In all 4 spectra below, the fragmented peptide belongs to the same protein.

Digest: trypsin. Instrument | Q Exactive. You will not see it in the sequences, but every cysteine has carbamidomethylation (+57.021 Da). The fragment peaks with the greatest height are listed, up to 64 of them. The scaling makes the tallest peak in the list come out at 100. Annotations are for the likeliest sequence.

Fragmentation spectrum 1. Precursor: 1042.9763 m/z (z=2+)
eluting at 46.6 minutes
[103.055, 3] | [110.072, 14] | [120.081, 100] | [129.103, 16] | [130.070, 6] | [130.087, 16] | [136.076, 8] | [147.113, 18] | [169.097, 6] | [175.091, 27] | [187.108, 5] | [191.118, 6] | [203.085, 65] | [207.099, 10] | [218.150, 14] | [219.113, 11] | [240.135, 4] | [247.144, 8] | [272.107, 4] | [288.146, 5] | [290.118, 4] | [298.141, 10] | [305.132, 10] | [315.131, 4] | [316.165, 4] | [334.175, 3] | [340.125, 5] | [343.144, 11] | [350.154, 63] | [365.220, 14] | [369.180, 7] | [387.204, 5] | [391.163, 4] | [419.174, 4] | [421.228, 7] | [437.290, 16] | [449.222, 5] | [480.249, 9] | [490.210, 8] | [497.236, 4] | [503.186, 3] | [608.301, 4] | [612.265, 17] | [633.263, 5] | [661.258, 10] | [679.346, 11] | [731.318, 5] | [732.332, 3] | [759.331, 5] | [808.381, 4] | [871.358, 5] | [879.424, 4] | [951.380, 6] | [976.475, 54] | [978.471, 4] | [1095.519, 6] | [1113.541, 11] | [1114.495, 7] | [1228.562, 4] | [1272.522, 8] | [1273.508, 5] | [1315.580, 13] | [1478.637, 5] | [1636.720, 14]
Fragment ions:
| m/z | ion |
|---|---|
| 147.11 | y1 |
| 218.15 | y2 |
| 365.22 | y3 |
| 480.25 | y4 |
| 608.30 | y5 |
| 679.35 | y6 |
| 808.38 | y7 |
| 879.42 | y8 |
| 976.48 | y9 |
| 1113.54 | y10 |
| 1228.56 | y11 |
| 1315.58 | y12 |
| 1478.64 | y13 |
| 1636.72 | y15 |
| 203.09 | b2 |
| 350.15 | b3 |
| 449.22 | b4 |
| 129.10 | y1-H2O |
| 130.09 | y1-NH3 |
| 1095.52 | y10-H2O |
| 731.32 | y13-NH3^2+ |
| 175.09 | a2 |
| 421.23 | a4 |
| 169.10 | internal PA |
| 187.11 | internal VS |
| 191.12 | internal AF-CO |
| 219.11 | internal AF |
| 247.14 | internal FV |
| 298.14 | internal PAE |
| 315.13 | internal AQD |
| 316.17 | internal FVS-H2O |
| 334.18 | internal FVS |
| 340.13 | internal SDH |
| 369.18 | internal PAEA |
| 391.16 | internal QDF |
| 497.24 | internal PAEAQ |
| 503.19 | internal YSDH |
| 612.27 | internal PAEAQD |
| 110.07 | imm H |
| 120.08 | imm F |
| 136.08 | imm Y |
Peptide: MAFVSAYSDHPAEAQDFAK
Match probability: 99%
Close rivals: none

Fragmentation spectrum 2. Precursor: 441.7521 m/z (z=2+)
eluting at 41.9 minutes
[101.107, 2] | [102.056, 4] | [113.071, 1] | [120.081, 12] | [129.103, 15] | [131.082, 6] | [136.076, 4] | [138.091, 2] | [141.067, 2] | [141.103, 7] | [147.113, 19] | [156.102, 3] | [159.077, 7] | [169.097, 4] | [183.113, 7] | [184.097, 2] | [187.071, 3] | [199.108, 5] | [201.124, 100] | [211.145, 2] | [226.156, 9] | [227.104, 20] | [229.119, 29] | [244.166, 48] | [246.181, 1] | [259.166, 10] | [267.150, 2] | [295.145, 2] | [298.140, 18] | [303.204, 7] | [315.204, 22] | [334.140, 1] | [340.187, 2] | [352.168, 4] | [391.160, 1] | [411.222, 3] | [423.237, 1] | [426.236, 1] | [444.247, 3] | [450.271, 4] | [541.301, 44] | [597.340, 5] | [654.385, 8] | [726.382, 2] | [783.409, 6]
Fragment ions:
| m/z | ion |
|---|---|
| 147.11 | y1 |
| 244.17 | y2 |
| 315.20 | y3 |
| 444.25 | y4 |
| 541.30 | y5 |
| 654.39 | y6 |
| 229.12 | b2 |
| 129.10 | y1-H2O |
| 226.16 | y2-H2O |
| 426.24 | y4-H2O |
| 201.12 | a2 |
| 141.10 | internal AP-CO |
| 169.10 | internal AP |
| 199.11 | internal PE-CO |
| 211.15 | internal LP |
| 227.10 | internal PE |
| 298.14 | internal PEA |
| 340.19 | internal LPE |
| 411.22 | internal LPEA |
| 101.11 | imm K |
| 102.06 | imm E |
Peptide: DLLPEAPK
Match probability: 99%
Close rivals: none
Probably mixed in: TGEFFGVK, charge 2, m/z 442.73; its peaks: b2 159.08, y2 246.18, y3 303.20, y4 450.27, y5 597.34, y6 726.38, y7 783.41

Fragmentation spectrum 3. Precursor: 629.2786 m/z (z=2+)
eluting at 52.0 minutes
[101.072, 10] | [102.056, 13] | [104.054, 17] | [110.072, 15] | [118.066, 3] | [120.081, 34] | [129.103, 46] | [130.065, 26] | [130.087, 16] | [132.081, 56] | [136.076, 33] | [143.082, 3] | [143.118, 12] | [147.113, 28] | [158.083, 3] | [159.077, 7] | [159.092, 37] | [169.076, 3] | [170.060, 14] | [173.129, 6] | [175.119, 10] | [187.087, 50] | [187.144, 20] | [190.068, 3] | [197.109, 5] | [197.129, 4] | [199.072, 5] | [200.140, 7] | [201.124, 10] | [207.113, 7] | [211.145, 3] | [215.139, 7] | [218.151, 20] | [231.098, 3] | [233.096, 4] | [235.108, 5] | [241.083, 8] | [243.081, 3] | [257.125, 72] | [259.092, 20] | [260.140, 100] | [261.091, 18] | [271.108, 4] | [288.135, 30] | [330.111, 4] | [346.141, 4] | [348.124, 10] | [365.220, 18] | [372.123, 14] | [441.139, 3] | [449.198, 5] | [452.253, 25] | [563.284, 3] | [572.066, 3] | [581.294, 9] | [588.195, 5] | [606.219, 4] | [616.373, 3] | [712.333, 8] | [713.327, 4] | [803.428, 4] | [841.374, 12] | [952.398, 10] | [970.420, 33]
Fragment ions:
| m/z | ion |
|---|---|
| 147.11 | y1 |
| 218.15 | y2 |
| 365.22 | y3 |
| 452.25 | y4 |
| 581.29 | y5 |
| 712.33 | y6 |
| 841.37 | y7 |
| 970.42 | y8 |
| 288.14 | b2 |
| 129.10 | y1-H2O |
| 130.09 | y1-NH3 |
| 200.14 | y2-H2O |
| 201.12 | y2-NH3 |
| 563.28 | y5-H2O |
| 952.40 | y8-H2O |
| 260.14 | a2 |
| 207.11 | internal SF-CO |
| 231.10 | internal EE-CO |
| 233.10 | internal EM-CO |
| 235.11 | internal SF |
| 241.08 | internal EE-H2O |
| 243.08 | internal EM-H2O |
| 259.09 | internal EE |
| 261.09 | internal EM |
| 330.11 | internal MES-H2O |
| 348.12 | internal MES |
| 102.06 | imm E |
| 104.05 | imm M |
| 120.08 | imm F |
| 159.09 | imm W |
Peptide: TWEEMESFAK
Match probability: 99%
Close rivals: none

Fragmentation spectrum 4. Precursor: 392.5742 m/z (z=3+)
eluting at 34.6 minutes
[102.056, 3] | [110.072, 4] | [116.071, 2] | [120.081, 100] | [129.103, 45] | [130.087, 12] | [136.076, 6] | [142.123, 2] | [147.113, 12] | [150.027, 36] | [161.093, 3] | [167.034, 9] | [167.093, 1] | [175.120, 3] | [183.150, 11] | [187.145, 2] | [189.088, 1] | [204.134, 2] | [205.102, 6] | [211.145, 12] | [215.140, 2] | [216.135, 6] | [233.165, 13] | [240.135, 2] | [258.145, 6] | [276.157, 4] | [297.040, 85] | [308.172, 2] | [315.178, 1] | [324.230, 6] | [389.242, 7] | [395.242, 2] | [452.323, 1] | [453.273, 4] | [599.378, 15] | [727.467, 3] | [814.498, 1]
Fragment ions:
| m/z | ion |
|---|---|
| 147.11 | y1 |
| 276.16 | y2 |
| 389.24 | y3 |
| 599.38 | y5 |
| 727.47 | y6 |
| 814.50 | y7 |
| 129.10 | y1-H2O |
| 130.09 | y1-NH3 |
| 258.15 | y2-H2O |
| 233.17 | a2 |
| 161.09 | internal TS-CO |
| 183.15 | internal PI-CO |
| 187.15 | internal LT-CO |
| 189.09 | internal TS |
| 211.15 | internal PI |
| 215.14 | internal LT |
| 216.14 | internal SK |
| 324.23 | internal PIL |
| 452.32 | internal KPIL |
| 453.27 | internal PILE |
| 102.06 | imm E |
| 120.08 | imm F |
Peptide: FLTSKPILEK
Match probability: 99%
Close rivals: none

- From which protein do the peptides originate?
  Maltodextrin-binding protein (HMPREF9195_02129, A0AA87NKD9, Treponema medium).

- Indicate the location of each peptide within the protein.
  DLLPEAPK (155-162), TWEEMESFAK (163-172), MAFVSAYSDHPAEAQDFAK (302-320), FLTSKPILEK (321-330).

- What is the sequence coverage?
  12% coverage, from 47 of 405 residues.